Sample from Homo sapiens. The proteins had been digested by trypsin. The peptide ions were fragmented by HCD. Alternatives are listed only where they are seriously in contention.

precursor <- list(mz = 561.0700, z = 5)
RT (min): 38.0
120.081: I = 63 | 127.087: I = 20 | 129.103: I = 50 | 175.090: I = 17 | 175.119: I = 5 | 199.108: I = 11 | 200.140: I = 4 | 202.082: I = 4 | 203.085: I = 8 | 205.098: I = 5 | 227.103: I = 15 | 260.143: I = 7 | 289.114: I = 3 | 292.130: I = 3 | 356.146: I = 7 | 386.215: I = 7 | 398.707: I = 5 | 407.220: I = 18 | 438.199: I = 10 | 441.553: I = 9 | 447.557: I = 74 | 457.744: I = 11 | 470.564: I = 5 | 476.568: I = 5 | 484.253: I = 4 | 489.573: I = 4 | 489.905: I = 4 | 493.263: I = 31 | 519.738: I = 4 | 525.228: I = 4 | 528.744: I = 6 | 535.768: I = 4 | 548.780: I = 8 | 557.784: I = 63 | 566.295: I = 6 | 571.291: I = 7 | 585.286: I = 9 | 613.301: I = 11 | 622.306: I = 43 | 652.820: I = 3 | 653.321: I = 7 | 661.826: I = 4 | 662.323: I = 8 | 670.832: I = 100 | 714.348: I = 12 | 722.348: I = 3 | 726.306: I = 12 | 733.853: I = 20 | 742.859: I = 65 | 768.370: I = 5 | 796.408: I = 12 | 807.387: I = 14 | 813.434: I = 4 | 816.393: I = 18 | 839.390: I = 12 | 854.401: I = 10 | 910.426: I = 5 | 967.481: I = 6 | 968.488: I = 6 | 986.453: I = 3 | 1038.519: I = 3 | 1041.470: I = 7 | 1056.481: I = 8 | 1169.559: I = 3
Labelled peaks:
y1 175.12
y3 386.22
y7 813.43
y7++ 407.22
y8++ 457.74
y9++ 493.26
y10++ 557.78
y11++ 622.31
y12++ 670.83
y12+++ 447.56
y13++ 714.35
y13+++ 476.57
y14++ 742.86
y15++ 816.39
b2 203.09
b8 768.37
b11 1056.48
b11++ 528.74
b12 1169.56
b12++ 585.29
y7-NH3 796.41
y7-NH3++ 398.71
y9-NH3 968.49
y9-H2O++ 484.25
y10-H2O++ 548.78
y11-H2O++ 613.30
y12-H2O++ 661.83
y12-NH3++ 662.32
y14-H2O++ 733.85
y15-H2O++ 807.39
b11-H2O++ 519.74
a2 175.09
TP internal 199.11
SN internal 202.08
FG internal 205.10
PE internal 227.10
MK internal 260.14
SSN internal 289.11
FGS internal 292.13
PEE internal 356.15
PPGGE internal 438.20
PPGGES internal 525.23
imm(F) 120.08
Possible identities: {"AMKPPGGESSNLFGSPEEATPSSRPNR at M+1": "probable, 90%"}
Mods: none; Elemental formula: C117H186N36O42S; Calculated mass: 2799.3246 Da; Matched intensity: 80%; Backbone bonds with an ion: 14 of 26; Source protein: Jupiter microtubule associated homolog 2 (JPT2, Q9H910); Residues: 16-42; Neutral mass: 2800.314 Da (M+1 peak)